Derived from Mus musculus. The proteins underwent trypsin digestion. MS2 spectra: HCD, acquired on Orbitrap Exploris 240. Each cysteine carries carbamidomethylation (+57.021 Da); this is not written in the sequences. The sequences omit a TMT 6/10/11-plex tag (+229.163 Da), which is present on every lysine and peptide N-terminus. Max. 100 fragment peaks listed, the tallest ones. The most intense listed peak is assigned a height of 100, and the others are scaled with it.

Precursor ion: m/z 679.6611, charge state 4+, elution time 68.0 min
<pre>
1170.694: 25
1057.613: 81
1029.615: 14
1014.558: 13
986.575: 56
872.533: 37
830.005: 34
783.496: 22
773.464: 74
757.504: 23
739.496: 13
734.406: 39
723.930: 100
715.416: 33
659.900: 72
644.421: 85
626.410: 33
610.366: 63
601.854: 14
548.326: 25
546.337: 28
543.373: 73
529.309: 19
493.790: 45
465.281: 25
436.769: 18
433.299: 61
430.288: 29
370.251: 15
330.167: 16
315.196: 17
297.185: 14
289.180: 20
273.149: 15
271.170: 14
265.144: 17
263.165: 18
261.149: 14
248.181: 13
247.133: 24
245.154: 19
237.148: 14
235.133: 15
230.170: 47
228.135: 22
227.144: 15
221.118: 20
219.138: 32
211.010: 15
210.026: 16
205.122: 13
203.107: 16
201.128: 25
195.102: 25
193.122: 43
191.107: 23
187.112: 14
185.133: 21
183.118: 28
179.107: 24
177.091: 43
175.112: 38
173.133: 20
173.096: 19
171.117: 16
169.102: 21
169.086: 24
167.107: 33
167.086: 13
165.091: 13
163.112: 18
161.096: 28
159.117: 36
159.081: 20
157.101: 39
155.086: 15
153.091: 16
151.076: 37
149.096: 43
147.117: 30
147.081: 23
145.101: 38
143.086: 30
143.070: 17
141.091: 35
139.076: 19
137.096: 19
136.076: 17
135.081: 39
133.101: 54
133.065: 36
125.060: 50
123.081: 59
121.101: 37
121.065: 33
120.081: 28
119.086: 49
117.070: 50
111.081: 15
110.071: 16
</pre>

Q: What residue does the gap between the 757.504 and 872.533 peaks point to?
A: A difference of 115.029 is observed; it matches aspartate (D), residue mass 115.027.

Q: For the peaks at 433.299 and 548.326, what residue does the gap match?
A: Peak-to-peak difference 115.027; matches aspartate (D), residue mass 115.027.

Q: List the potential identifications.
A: SIITLDGGALVQVQKWDGK [near certain, 99%]

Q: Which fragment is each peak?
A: {"intact tag": 230.170, "TLD internal": 330.167, "b2": 430.288, "y2": 433.299, "b3": 543.373, "y5++": 546.337, "y3": 548.326, "y6-NH3++": 601.854, "y6++": 610.366, "b4-H2O": 626.410, "b4": 644.421, "y7++": 659.900, "y8-NH3++": 715.416, "y8++": 723.930, "y4": 734.406, "b5-H2O": 739.496, "b5": 757.504, "y9++": 773.464, "y10++": 830.005, "b6": 872.533, "b8": 986.575, "a9": 1029.615, "b9": 1057.613, "b10": 1170.694}

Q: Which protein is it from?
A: Fatty acid-binding protein, adipocyte (Fabp4, P04117), residues 83 to 101.

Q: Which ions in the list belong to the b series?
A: b2, b3, b4, b5, b6, b8, b9 and b10.